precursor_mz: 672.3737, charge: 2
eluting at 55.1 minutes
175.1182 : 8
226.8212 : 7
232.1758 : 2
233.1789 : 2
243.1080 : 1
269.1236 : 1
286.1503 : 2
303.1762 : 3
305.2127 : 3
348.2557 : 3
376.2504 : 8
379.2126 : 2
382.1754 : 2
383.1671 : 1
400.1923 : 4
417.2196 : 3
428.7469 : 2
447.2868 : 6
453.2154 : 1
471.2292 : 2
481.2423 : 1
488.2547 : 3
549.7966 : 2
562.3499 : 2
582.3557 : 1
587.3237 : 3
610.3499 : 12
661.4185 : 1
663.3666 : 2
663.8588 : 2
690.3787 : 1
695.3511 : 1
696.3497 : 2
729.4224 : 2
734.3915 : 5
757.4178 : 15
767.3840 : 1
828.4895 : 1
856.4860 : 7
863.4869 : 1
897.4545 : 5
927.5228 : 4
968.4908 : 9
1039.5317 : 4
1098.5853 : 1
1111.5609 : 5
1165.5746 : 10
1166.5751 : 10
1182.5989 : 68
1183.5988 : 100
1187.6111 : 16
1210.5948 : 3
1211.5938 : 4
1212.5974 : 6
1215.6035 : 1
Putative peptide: [TMTpro]-AAYFVANGAR, firm
Modified residues: a TMTpro tag on the N-terminus
Molecular formula: C55[13C]7H95N15[15N]2O16
Explained intensity: 31%
Bond coverage: 9 of 9
Neutral mass: 1342.733 Da
Stretches of unproven order: none
Labelled peaks: 757.42 -> b4, 610.35 -> b3, 968.49 -> y9, 376.25 -> b1, 175.12 -> y1, 856.49 -> b5, 447.29 -> b2, 734.39 -> y7, 897.45 -> y8, 400.19 -> y4-NH3, 927.52 -> b6, 305.21 -> whole tag, 488.25 -> y5, 303.18 -> y3, 348.26 -> a1, 417.22 -> y4, 587.32 -> y6, 663.86 -> prec-NH3²⁺, 286.15 -> y3-NH3, 663.37 -> prec-H2O²⁺, 382.18 -> internal AYF, 729.42 -> a4, 471.23 -> y5-NH3, 582.36 -> a3, 1098.59 -> b8, 243.11 -> internal ANG, 481.24 -> internal AYFV, 828.49 -> a5

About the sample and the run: Enzymatic digestion was performed using trypsin. The spectra were recorded on Orbitrap Fusion Lumos.